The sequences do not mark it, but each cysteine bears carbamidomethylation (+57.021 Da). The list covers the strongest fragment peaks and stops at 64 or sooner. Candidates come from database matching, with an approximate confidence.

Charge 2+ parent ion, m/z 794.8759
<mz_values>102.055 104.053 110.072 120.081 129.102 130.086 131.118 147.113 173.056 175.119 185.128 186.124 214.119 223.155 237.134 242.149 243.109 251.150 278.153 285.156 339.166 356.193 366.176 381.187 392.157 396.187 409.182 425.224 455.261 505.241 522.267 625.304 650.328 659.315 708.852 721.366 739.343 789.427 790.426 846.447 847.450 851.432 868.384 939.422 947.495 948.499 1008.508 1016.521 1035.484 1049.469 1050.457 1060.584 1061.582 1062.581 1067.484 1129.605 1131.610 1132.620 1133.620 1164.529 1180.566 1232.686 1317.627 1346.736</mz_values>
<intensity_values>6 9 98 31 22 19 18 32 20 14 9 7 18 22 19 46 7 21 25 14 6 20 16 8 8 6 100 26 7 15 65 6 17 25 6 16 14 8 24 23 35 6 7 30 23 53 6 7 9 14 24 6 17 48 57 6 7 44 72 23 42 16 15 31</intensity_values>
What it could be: {"(carb)-EVHIQAENAEFMK": "probable"}
Modified residues: carbamylation on the N-terminus
Calculated monoisotopic mass: 1587.7351 Da
Share of listed intensity explained: 59%
Cleavages seen: 12 of 12
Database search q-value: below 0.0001
Measured neutral mass: 1587.737 Da
Order not fixed by the main ion series: none
Identified fragments: y1 at 147.113, y2 at 278.153, y3 at 425.224, y5 at 625.304, y6 at 739.343, y7 at 868.384, y8 at 939.422, y9 at 1067.484, y10 at 1180.566, y11 at 1317.627, y11++ at 659.315, y12++ at 708.852, b1 at 173.056, b3 at 409.182, b4 at 522.267, b5 at 650.328, b6 at 721.366, b9 at 1035.484, b10 at 1164.529, y1-H2O at 129.102, y1-NH3 at 130.086, y9-H2O at 1049.469, y9-NH3 at 1050.457, a3 at 381.187, int(HI-CO) at 223.155, int(VH) at 237.134, int(IQ) at 242.149, int(HI) at 251.150, E immonium at 102.055, M immonium at 104.053, H immonium at 110.072, F immonium at 120.081

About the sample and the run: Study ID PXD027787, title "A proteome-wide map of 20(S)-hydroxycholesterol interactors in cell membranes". Organism: Mus musculus. Sample conditions: strain: NIH3T3; material: cell lysate; extract: biotinylated 20(S)-hydroxycholesterol probe pulldown. Peptides were generated by digestion with trypsin. The experiment used HCD for fragmentation.